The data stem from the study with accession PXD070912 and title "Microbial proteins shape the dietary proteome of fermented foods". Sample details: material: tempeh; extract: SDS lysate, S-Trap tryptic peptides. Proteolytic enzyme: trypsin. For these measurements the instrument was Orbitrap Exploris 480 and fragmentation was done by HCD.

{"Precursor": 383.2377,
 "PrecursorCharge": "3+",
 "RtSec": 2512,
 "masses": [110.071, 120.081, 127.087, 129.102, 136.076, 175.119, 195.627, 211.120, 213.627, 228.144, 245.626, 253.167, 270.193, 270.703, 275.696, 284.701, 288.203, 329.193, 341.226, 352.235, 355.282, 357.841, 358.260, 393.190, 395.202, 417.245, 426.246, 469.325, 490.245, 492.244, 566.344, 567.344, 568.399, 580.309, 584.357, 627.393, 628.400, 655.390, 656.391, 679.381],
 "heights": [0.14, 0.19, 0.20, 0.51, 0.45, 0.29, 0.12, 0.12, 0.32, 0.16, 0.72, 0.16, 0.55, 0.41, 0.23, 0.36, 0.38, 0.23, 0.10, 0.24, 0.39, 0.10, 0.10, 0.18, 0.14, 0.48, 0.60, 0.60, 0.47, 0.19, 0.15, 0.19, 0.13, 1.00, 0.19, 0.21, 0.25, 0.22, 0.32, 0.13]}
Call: ARIKVYELR - very high
PTMs: none
Calculated mass: 1146.6873 Da
Cleavages seen: 7 of 8
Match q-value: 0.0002
Observed mass: 1146.691 Da
Fragment matches: 580.309 y4, 469.325 b4, 270.193 y2-H2O, 417.245 y3, 136.076 immonium Y, 288.203 y2, 284.701 b5²⁺, 175.119 y1, 275.696 b5-H2O²⁺, 228.144 b2, 568.399 b5, 679.381 y5, 211.120 b2-NH3, 341.226 b3